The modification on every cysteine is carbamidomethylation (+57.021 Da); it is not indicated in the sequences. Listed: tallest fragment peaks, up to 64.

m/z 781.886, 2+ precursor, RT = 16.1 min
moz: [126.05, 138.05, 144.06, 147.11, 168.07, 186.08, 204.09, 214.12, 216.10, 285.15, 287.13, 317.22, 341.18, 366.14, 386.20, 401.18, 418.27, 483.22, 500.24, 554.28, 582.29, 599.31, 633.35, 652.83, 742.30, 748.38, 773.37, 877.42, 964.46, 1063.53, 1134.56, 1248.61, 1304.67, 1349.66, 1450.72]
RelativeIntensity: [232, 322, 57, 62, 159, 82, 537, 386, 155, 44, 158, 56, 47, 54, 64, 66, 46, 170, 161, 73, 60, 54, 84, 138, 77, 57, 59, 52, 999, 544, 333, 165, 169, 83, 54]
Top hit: VNTNAVSEDNTTAVK
Confidence: 0.99
Other contenders: none
Theoretical neutral mass: 1561.7584 Da
Explained intensity: 66%
Bonds covered: 11 of 14
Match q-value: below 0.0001
Source protein: Serine/threonine-protein phosphatase 6 regulatory subunit 3 (NEZAVI_LOCUS2681, A0A9P0H1R7)
Position in protein: 761-775
Species: Nezara viridula
Precursor neutral mass: 1561.757 Da
Order not fixed by the main ion series: V1-N2, N10-T11, A13-V14
Peak labels:
| m/z | ion |
|---|---|
| 147.11 | y1 +K |
| 317.22 | y3 +AV |
| 418.27 | y4 +T |
| 633.35 | y6 +NT |
| 748.38 | y7 +D |
| 877.42 | y8 +E |
| 964.46 | y9 +S |
| 1063.53 | y10 +V |
| 1134.56 | y11 +A |
| 1248.61 | y12 +N |
| 1349.66 | y13 +T |
| 214.12 | b2 +VN |
| 500.24 | b5 +TNA |
| 599.31 | b6 +V |
| 483.22 | b5-NH3 |
| 582.29 | b6-NH3 |
| 773.37 | prec-NH3++ |
| 216.10 | internal NT |
| 285.15 | internal NAV |
| 287.13 | internal TNA |
| 386.20 | internal TNAV |
| 401.18 | internal NTNA |

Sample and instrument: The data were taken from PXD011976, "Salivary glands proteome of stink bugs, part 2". Sample from Nezara viridula. Sample conditions: material: salivary glands; sex and stage: mature female; extract: soluble protein extract, trypsin digest. Proteolytic enzyme: trypsin. The peptides were measured on Q Exactive Plus.